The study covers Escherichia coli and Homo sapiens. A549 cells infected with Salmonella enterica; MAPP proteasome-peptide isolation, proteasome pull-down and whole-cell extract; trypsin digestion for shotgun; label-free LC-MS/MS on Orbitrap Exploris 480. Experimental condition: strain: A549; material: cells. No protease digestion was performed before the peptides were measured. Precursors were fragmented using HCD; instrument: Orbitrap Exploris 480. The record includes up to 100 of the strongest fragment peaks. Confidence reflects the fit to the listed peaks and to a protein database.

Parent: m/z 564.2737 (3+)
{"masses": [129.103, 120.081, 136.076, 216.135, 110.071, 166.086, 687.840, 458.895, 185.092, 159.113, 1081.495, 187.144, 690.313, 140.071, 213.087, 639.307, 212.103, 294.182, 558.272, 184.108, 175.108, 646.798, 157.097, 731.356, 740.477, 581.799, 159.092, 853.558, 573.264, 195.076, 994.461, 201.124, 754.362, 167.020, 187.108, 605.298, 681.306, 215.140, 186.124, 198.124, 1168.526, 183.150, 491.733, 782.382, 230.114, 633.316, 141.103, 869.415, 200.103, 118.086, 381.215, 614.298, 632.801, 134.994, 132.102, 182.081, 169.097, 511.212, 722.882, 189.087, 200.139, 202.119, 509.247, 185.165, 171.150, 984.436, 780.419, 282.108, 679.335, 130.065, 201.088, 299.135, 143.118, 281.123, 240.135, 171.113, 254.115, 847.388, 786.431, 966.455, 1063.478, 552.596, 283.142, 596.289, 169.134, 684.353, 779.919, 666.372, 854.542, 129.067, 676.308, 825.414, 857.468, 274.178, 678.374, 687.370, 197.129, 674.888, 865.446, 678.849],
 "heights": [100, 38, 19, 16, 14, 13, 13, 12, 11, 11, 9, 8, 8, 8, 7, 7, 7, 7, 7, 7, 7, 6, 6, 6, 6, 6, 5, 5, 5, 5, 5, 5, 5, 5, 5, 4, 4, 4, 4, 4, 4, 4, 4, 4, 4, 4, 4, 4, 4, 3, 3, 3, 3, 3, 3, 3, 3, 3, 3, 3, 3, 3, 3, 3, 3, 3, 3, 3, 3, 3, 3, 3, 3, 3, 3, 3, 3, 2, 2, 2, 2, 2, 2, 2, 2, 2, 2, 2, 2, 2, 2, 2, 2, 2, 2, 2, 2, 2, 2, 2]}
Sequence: QTSPDSLRDYFSKF
Estimated confidence: very high
PTMs: none; Chemical formula: C76H111N19O25; Precursor mass error: -0.3 ppm; Explained intensity: 31%; Cleavages seen: 7 of 13; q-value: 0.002; From protein: RNA-binding protein Musashi homolog 2 (MSI2, Q96DH6); Position in protein: 31-44; Protein's organism: Homo sapiens
What each peak is:
m/z 120.081: imm F
m/z 136.076: imm Y
m/z 166.086: y(1)+
m/z 202.119: a(2)+
m/z 212.103: b(2)-H2O+
m/z 213.087: b(2)-NH3+
m/z 230.114: b(2)+
m/z 294.182: y(2)+
m/z 299.135: b(3)-H2O+
m/z 381.215: y(3)+
m/z 458.895: y(11)+++
m/z 491.733: b(9)-H2O++
m/z 511.212: b(5)-H2O+
m/z 558.272: precursor-H2O+++
m/z 573.264: b(10)-H2O++
m/z 581.799: y(9)++
m/z 639.307: y(10)++
m/z 646.798: b(11)-H2O++
m/z 687.840: y(11)++
m/z 690.313: b(12)-H2O++
m/z 731.356: y(12)++
m/z 754.362: b(13)-H2O++